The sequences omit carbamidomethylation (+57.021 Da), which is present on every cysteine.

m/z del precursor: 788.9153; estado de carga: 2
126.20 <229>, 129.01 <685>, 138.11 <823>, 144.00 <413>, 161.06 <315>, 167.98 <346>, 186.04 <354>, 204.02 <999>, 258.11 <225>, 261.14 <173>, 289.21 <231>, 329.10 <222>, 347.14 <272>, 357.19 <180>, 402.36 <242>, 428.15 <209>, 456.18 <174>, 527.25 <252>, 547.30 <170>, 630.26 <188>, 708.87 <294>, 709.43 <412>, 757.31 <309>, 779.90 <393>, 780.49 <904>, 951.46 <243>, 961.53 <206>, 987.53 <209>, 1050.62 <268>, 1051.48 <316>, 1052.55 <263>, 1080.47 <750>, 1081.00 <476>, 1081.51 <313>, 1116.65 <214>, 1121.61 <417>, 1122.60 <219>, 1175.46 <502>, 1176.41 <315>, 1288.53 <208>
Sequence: unknown

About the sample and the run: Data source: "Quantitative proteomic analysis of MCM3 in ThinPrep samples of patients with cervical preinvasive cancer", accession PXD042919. Sample species: Homo sapiens. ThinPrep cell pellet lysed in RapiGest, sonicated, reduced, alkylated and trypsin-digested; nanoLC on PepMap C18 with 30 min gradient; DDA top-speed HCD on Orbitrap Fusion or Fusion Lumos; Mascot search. Experimental condition: material: cervical cytology cells (ThinPrep liquid-based sample); method: Orbitrap Fusion, DDA. The peptides come from proteins digested with trypsin. MS2 resolution: low (0.5 m/z tolerance).